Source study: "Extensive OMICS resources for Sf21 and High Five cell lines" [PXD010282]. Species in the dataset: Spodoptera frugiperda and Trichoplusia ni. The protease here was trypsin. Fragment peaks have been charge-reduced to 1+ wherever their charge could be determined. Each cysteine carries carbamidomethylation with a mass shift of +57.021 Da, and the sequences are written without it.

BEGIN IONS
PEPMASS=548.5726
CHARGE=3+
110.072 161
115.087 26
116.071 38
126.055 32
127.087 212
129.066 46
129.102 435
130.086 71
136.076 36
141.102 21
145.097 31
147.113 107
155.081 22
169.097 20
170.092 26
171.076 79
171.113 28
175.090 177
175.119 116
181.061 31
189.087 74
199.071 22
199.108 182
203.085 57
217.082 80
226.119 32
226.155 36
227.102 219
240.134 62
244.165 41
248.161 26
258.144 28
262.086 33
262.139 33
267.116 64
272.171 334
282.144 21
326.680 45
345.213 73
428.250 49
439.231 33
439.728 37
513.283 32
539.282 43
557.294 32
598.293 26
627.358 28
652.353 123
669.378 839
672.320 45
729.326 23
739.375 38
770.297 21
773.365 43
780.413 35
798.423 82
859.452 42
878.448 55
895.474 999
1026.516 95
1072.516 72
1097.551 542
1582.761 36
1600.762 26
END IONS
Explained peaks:
y1-H2O	129.102
y1	147.113
b2	217.082
a2	189.087
y3	345.213
y10-H3PO4	1072.516
y1-NH3	130.086
y4-H3PO4	428.250
b6	672.320
b7	773.365
y2-NH3(2+)	116.071
y5-H3PO4	557.294
y2	248.161
b2-H2O	199.071
y6	770.297
Putative peptide: TDEKPTTTDET[Phospho]PTK, strong
Modifications: phosphorylation on T11
Precursor mass error: -0.9 ppm
Intensity explained: 18%
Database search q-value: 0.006
Neutral mass: 1642.696 Da